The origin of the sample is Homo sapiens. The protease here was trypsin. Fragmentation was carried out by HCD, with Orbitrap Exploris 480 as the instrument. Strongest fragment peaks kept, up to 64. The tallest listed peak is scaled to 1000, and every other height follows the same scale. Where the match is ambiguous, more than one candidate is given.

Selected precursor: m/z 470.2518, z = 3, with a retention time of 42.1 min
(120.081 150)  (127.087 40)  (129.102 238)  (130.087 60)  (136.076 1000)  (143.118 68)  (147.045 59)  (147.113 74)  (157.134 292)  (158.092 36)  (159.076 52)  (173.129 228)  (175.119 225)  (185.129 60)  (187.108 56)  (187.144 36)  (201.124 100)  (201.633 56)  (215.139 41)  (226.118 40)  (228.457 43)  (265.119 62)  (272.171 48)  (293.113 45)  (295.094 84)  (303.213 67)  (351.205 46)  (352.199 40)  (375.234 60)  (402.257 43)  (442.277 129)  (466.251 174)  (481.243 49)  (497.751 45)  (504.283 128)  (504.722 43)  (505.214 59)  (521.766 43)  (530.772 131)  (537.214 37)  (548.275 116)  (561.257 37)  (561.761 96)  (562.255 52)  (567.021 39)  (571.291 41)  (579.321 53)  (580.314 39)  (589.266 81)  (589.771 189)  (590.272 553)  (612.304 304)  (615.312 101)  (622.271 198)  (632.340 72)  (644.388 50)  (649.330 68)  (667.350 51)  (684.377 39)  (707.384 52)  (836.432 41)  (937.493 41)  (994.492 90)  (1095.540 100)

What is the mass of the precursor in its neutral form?
Multiplying (m/z − 1.00728) by 3 gives a neutral mass of 1407.734 Da.

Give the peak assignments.
147.113 y1 +K
303.213 y2 +R
579.321 y4 +FE
707.384 y5 +Q
836.432 y6 +E
994.492 y8 +GT
497.751 y8(2+)
1095.540 y9 +T
548.275 y9(2+)
201.124 b2 +LS
129.102 y1-H2O
130.087 y1-NH3
173.129 a2
120.081 imm. F

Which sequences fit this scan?
LSITGTEQFERK (very strong)

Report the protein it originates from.
SMC5-SMC6 complex localization factor protein 2 (SLF2, Q8IX21), residues 81 to 92.

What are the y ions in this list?
y1, y2, y4, y5, y6, y8 and y9.